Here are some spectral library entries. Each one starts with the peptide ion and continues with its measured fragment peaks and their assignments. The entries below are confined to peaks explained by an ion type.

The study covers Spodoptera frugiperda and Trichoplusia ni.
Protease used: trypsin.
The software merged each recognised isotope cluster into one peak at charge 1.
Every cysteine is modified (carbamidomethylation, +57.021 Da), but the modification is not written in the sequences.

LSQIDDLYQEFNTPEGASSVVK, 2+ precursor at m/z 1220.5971
129.10	8	y1-H2O+
136.08	8	Imm-Y
147.11	11	y1+
183.11	6	b2-H2O+
201.12	7	b2+
214.15	5	internal QI-CO
216.10	25	internal SQ
229.12	6	internal ID
242.15	6	internal QI
246.18	14	y2+
258.11	6	internal QE
284.12	6	internal PEG
292.13	8	internal YQ
311.17	30	b3-H2O+
329.18	31	b3+
344.14	28	internal IDD
355.16	8	internal PEGA
357.18	11	internal QID
392.18	5	internal DLY
414.27	6	y4-H2O+
432.28	13	y4+
442.19	8	internal NTPE
442.27	9	b4+
444.21	8	internal SQID
457.23	12	internal IDDL
472.20	8	internal QIDD
507.21	9	internal DDLY
519.31	23	y5+
557.29	7	b5+
590.36	6	y6+
647.37	27	y7+
654.31	25	b6-H2O+
672.32	15	b6+
785.40	8	b7+
873.47	100	y9+
974.52	24	y10+
1071.54	6	y11-NH3+
1088.56	27	y11+
1235.63	31	y12+
1346.65	8	y13-H2O+
1364.67	22	y13+
1475.70	21	y14-NH3+
1492.72	7	y14+
1655.79	19	y15+
Match confidence: high, 99%

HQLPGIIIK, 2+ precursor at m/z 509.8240
110.07	100	Imm-H
129.10	61	y1-H2O+
130.09	39	y1-NH3+
147.11	65	y1+
249.10	15	b2-NH3+
260.20	24	y2+
266.12	30	b2+
268.17	24	internal LPG
361.20	22	b3-H2O+
373.28	5	y3+
379.21	24	b3+
381.25	22	internal LPGI
494.33	10	internal PGIII
533.28	17	b5+
618.37	7	a6+
640.44	17	y6+
646.37	33	b6+
753.52	8	y7+
759.45	16	b7+
Match confidence: high, 99%